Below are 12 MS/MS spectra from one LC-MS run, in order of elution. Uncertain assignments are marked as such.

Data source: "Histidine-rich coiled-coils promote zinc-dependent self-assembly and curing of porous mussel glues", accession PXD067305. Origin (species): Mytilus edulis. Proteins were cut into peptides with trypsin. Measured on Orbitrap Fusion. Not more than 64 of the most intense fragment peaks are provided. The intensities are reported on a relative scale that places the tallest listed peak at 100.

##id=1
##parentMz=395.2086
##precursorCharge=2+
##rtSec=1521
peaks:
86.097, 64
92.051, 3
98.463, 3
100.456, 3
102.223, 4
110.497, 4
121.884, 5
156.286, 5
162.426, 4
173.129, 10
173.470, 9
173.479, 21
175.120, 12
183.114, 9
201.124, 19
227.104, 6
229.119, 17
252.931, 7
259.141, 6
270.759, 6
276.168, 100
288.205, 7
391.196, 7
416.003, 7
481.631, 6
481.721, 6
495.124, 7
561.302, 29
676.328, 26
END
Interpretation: IDAVDTR
Match confidence: almost certain, 98%
Identified fragments:
y2	276.17
imm L/I	86.10
y5	561.30
y6	676.33
a2	201.12
b2	229.12
y1	175.12
y3	391.20
y2-NH3	259.14

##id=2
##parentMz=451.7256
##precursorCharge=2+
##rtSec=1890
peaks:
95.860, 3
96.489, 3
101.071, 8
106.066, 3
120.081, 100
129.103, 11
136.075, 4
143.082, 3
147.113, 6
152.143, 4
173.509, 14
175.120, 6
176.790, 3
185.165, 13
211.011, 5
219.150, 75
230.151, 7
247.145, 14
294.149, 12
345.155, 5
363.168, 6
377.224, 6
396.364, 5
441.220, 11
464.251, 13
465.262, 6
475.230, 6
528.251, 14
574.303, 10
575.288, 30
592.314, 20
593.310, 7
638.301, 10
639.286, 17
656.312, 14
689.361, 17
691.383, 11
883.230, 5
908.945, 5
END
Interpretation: FVQSFM(+15.99)K
Match confidence: almost certain, 99%
Identified fragments:
imm F	120.08
a2	219.15
y5-CH4SO	592.31
y5-NH3	639.29
y4	528.25
b2	247.15
y5	656.31
y4-CH4SO	464.25
y2	294.15
y6-CH4SO	691.38
y1-H2O	129.10
y3	441.22
y5-H2O	638.30
imm Q	101.07
y2-CH4SO	230.15
internal QSF	363.17
y1	147.11
internal QSF-H2O	345.16

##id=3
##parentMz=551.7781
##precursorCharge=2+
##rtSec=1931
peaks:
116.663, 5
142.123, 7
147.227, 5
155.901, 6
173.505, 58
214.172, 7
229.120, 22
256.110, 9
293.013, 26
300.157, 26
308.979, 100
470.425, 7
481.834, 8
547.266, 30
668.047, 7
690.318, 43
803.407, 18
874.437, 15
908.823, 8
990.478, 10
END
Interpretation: IDALE(+14.02)GSNNR
Match confidence: about even, 40%
Identified fragments:
y6	690.32
y5	547.27
b3	300.16
b2	229.12
y7	803.41
y8	874.44

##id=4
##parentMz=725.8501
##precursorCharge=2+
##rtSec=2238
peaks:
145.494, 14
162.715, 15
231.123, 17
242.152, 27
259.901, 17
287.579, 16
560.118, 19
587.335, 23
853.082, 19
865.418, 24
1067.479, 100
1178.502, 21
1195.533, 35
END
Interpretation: AAIQSDYDNLNAR
Match confidence: highly likely, 90%
Identified fragments:
y9	1067.48
y10	1195.53
internal IQ	242.15
y7	865.42
y5	587.34
y10-NH3	1178.50

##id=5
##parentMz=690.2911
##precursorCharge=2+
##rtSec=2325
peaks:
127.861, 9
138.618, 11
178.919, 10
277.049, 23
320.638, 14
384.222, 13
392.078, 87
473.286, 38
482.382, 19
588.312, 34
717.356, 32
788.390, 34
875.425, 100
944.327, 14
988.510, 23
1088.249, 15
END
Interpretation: C(+58.01)DDLSAEN(+0.98)GQLR
Match confidence: almost certain, 98%
Identified fragments:
y8	875.43
b3	392.08
y4	473.29
y7	788.39
y5	588.31
y6	717.36
y9	988.51
b2	277.05

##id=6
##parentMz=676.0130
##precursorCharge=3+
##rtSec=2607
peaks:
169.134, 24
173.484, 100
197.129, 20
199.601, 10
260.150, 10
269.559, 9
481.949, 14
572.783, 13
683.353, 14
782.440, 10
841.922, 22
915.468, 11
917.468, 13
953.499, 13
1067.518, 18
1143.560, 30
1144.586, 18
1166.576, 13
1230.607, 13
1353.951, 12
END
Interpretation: PVFPQNLSPEQEDELRK
Match confidence: highly likely, 90%
Identified fragments:
y9	1143.56
a2	169.13
y14^2+	841.92
b2	197.13
b6	683.35
y10	1230.61
y7	917.47
y15^2+	915.47

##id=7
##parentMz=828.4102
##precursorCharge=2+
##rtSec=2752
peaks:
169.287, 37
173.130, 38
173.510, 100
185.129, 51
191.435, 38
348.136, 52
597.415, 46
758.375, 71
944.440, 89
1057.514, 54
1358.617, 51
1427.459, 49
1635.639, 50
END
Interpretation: ALIGEDIGEGPS(+27.99)NVEK
Match confidence: less likely, 35%
Identified fragments:
y9	944.44
y7	758.38
y10	1057.51
b2	185.13
y13	1358.62

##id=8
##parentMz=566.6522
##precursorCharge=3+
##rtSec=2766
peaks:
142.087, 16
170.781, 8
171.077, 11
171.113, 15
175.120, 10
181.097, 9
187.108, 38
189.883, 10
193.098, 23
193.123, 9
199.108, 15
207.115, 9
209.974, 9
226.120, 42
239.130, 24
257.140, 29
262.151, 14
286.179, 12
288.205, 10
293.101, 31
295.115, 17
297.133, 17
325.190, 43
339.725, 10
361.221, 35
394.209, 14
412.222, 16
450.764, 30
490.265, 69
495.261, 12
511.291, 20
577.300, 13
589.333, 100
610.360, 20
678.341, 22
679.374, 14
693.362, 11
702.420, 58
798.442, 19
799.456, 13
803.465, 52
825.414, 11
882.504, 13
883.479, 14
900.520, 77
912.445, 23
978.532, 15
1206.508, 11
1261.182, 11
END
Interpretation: K(+58.01)VPQVSTPTLVEVSR
Match confidence: more likely than not, 75%
Identified fragments:
y5	589.33
y8	900.52
y4	490.27
y6	702.42
y7	803.47
internal VPQ	325.19
internal PQ	226.12
internal VS	187.11
y3	361.22
y8^2+	450.76
b5	610.36
b4	511.29
b7	798.44
internal PQVS	412.22
internal TP	199.11
b9-H2O	978.53
internal TP-CO	171.11
y2	262.15
y8-H2O	882.50
b2	286.18
y1	175.12
internal TP-H2O	181.10

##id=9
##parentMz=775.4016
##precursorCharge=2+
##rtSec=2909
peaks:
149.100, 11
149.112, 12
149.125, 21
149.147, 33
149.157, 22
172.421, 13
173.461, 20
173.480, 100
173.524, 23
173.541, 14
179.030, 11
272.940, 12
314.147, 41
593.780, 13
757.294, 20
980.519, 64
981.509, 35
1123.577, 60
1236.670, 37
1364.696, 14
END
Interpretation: NAQLE(+14.02)SQYNSLLR
Match confidence: about even, 40%
Identified fragments:
y8	980.52
y9	1123.58
b3	314.15
y10	1236.67

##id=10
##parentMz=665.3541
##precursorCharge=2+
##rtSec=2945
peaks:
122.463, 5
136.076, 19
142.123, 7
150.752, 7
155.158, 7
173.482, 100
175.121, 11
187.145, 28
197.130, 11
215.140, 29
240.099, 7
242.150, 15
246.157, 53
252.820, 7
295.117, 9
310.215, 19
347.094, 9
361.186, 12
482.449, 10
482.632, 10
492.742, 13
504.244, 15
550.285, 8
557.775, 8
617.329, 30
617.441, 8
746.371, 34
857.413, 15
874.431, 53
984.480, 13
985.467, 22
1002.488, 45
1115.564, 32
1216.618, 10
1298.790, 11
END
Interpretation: ITIQQELE(+14.02)DAR
Match confidence: highly likely, 90%
Identified fragments:
y2	246.16
y7	874.43
y8	1002.49
y6	746.37
y9	1115.56
y5	617.33
b2	215.14
a2	187.15
y8-NH3	985.47
b3-H2O	310.22
y4	504.24
internal IQ	242.15
y7-NH3	857.41
y8-H2O^2+	492.74
y8-H2O	984.48
y3	361.19
y1	175.12
b2-H2O	197.13
y10	1216.62

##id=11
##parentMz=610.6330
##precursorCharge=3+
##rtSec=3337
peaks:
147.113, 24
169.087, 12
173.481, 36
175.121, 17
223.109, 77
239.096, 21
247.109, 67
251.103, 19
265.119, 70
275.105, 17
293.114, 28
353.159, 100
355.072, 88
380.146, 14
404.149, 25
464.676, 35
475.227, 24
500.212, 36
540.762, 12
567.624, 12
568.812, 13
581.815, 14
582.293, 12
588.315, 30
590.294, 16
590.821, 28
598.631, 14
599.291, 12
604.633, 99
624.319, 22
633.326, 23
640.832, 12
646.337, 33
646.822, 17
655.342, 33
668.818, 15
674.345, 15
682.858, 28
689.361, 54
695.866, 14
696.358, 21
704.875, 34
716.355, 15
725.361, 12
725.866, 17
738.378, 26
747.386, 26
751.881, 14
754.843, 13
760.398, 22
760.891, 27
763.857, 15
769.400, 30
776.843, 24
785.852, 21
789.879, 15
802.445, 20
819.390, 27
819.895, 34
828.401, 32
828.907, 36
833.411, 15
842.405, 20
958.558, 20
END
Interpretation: unidentified

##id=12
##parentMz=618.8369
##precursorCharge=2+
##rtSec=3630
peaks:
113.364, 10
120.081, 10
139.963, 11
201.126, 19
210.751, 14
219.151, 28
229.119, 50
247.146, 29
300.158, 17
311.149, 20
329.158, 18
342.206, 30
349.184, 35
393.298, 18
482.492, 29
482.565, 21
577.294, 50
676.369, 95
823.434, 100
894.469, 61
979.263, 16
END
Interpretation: IDLAFVIDSSR with an M+1 precursor
Match confidence: almost certain, 99%
Identified fragments:
y7	823.43
y6	676.37
y8	894.47
b2	229.12
y5	577.29
y3	349.18
b3	342.21
internal FV	247.15
internal FV-CO	219.15
a2	201.13
internal DLA	300.16
imm F	120.08